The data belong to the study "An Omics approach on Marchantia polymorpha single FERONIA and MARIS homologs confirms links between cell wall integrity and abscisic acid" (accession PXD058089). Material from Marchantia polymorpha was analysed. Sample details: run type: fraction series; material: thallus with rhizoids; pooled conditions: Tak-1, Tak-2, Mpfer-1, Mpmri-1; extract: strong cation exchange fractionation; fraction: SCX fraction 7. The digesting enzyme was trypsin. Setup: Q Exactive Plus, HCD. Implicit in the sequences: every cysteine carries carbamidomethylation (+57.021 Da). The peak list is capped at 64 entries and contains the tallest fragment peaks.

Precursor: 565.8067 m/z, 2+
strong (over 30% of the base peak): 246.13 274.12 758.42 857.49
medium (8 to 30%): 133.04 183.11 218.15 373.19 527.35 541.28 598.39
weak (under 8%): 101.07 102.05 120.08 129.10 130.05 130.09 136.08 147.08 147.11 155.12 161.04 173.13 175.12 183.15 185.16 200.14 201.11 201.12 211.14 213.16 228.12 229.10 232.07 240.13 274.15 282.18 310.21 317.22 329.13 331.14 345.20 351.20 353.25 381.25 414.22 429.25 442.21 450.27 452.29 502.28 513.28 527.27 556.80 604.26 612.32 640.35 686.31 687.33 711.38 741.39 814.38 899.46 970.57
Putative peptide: CLVCAPLVAK
How sure: very high, 99%
PTMs: only the fixed ones; Precursor error: +0.1 ppm; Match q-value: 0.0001
Fragment annotation: 147.11 [y1] | 218.15 [y2] | 317.22 [y3] | 527.35 [y5] | 598.39 [y6] | 758.42 [y7] | 857.49 [y8] | 429.25 [y8²⁺] | 970.57 [y9] | 274.12 [b2] | 373.19 [b3] | 604.26 [b5] | 129.10 [y1-H2O] | 130.09 [y1-NH3] | 200.14 [y2-H2O] | 201.12 [y2-NH3] | 741.39 [y7-NH3] | 133.04 [a1] | 246.13 [a2] | 345.20 [a3] | 556.80 [p-H2O²⁺] | 183.15 [int PL-CO] | 185.16 [int LV-CO] | 211.14 [int PL] | 213.16 [int LV] | 232.07 [int CA] | 282.18 [int APL] | 310.21 [int PLV] | 329.13 [int CAP] | 331.14 [int VCA] | 381.25 [int APLV] | 442.21 [int CAPL]